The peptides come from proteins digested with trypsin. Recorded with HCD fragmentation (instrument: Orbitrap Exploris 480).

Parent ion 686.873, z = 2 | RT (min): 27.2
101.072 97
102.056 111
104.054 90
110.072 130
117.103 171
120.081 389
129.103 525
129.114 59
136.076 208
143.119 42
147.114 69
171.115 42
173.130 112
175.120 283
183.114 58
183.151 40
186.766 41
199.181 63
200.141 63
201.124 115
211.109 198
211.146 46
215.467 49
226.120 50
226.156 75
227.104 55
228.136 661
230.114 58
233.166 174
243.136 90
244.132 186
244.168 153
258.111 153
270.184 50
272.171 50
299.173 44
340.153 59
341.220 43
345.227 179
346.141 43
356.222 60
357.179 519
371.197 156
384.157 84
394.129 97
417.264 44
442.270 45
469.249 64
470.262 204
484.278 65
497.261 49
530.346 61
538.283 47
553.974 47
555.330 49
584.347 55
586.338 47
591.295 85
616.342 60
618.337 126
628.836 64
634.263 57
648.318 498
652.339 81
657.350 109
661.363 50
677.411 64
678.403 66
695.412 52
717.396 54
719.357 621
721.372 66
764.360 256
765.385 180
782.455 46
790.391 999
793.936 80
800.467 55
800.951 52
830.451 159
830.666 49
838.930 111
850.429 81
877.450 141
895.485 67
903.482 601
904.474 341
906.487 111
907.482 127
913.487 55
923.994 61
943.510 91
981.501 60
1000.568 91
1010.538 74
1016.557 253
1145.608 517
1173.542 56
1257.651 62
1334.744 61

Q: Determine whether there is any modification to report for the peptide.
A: No, none to report.

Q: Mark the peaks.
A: 175.120 (y1) | 345.227 (y3) | 591.295 (y5) | 648.318 (y6) | 719.357 (y7) | 790.391 (y8) | 903.482 (y9) | 1016.557 (y10) | 1145.608 (y11) | 228.136 (b2) | 357.179 (b3) | 470.262 (b4) | 782.455 (b8) | 913.487 (b9) | 211.109 (b2-NH3) | 340.153 (b3-NH3) | 895.485 (b9-H2O) | 200.141 (a2) | 442.270 (a4) | 143.119 (int VA-CO) | 171.115 (int VA) | 230.114 (int QE-CO) | 243.136 (int EL) | 258.111 (int QE) | 356.222 (int ELL) | 371.197 (int QEL) | 484.278 (int QELL) | 101.072 (Q immonium) | 102.056 (E immonium) | 104.054 (M immonium) | 129.114 (R immonium)

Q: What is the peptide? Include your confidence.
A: VQELLAAGMDVAR
Confidence in the match: near certain

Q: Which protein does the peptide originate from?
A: Pyruvate kinase (DEACI_2592, A0A8S0WZE6), residues 20 to 32.